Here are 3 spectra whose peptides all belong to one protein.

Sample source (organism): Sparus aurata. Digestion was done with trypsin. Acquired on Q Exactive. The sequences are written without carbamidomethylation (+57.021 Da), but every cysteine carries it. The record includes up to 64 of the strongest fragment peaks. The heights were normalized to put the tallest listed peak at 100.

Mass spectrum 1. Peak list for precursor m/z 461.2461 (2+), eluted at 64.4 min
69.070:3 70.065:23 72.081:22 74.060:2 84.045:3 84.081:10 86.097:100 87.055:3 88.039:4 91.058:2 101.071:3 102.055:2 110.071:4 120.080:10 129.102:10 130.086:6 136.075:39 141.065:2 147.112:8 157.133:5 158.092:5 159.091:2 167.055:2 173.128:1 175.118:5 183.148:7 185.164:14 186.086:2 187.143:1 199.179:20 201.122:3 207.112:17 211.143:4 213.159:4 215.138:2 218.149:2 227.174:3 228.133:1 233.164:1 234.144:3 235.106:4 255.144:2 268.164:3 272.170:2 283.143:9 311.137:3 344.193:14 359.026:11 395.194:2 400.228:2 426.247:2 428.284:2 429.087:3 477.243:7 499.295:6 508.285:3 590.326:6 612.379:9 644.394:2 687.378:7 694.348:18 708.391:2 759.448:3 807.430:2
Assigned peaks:
| m/z | ion |
|---|---|
| 70.065 | imm P |
| 84.081 | imm K-NH3 |
| 86.097 | imm L/I |
| 129.102 | y1-H2O |
| 130.086 | y1-NH3 |
| 136.075 | imm Y |
| 147.112 | y1 |
| 159.091 | imm W |
| 183.148 | PL-CO internal |
| 207.112 | a2 |
| 211.143 | PL internal |
| 234.144 | y2 |
| 235.106 | b2 |
| 268.164 | PLG internal |
| 344.193 | y6++ |
| 477.243 | y4 |
| 590.326 | y5 |
| 687.378 | y6 |
Match: YAPLGWSK [99%]
Apparently also in the isolation window: YFIVQPR, charge 2, m/z 461.76; its peaks: y1 175.118, y2 272.170, b2 311.137, y3 400.228, y4 499.295, y5 612.379, y6 759.448

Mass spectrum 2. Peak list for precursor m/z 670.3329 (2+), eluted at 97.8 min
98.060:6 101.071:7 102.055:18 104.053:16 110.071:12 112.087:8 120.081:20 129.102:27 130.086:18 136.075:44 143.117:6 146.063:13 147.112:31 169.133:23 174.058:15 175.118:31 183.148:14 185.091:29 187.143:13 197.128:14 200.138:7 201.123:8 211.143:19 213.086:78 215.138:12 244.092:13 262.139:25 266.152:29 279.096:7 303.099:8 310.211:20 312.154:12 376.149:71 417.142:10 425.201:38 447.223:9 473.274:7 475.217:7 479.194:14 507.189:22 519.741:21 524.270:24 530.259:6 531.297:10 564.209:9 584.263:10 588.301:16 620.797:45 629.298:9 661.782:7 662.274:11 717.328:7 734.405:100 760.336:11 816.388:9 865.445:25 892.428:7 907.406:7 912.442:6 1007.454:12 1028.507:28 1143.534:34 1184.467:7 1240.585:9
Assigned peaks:
| m/z | ion |
|---|---|
| 104.053 | imm M |
| 129.102 | y1-H2O |
| 130.086 | y1-NH3 |
| 136.075 | imm Y |
| 147.112 | y1 |
| 169.133 | a2 |
| 183.148 | PI-CO internal |
| 185.091 | PD-CO internal |
| 197.128 | b2 |
| 211.143 | PI internal |
| 213.086 | PD internal |
| 262.139 | y2 |
| 279.096 | DY internal |
| 310.211 | PIV internal |
| 312.154 | b3 |
| 376.149 | PDY internal |
| 425.201 | y3 |
| 447.223 | a4 |
| 473.274 | PIVY internal |
| 475.217 | b4 |
| 507.189 | PDYM internal |
| 524.270 | y4 |
| 588.301 | PIVYD internal |
| 620.797 | y10++ |
| 717.328 | PDYMPI internal |
| 734.405 | y6 |
| 816.388 | b7 |
| 865.445 | y7 |
| 1028.507 | y8 |
| 1143.534 | y9 |
| 1240.585 | y10 |
Match: VPDYMPIVYDK [99%]

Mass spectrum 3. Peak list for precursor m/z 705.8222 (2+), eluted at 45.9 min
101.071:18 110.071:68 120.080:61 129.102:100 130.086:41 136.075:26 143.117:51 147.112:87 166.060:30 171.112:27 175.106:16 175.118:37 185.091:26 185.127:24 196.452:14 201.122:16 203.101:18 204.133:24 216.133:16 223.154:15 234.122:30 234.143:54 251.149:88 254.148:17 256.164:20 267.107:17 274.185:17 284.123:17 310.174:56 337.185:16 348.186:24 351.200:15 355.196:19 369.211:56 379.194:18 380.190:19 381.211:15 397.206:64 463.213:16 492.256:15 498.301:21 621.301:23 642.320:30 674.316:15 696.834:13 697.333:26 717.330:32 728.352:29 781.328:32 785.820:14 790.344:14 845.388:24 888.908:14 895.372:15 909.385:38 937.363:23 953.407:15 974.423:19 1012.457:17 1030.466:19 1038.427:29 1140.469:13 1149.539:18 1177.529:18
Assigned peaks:
| m/z | ion |
|---|---|
| 101.071 | imm Q |
| 143.117 | a2 |
| 171.112 | b2 |
| 175.118 | y1 |
| 254.148 | b3-H2O |
| 274.185 | y2 |
| 355.196 | b4-H2O |
| 492.256 | y4 |
| 621.301 | y5 |
| 717.330 | y6-CH4SO |
| 781.328 | y6 |
| 845.388 | y7-CH4SO |
| 909.385 | y7 |
| 1038.427 | y8 |
Match: GLTTEQCEAM[+15.9949]VR [99%]

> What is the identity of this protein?
Cytoplasmic dynein 1 heavy chain 1 (DYNC1H1, A0A671V6I0).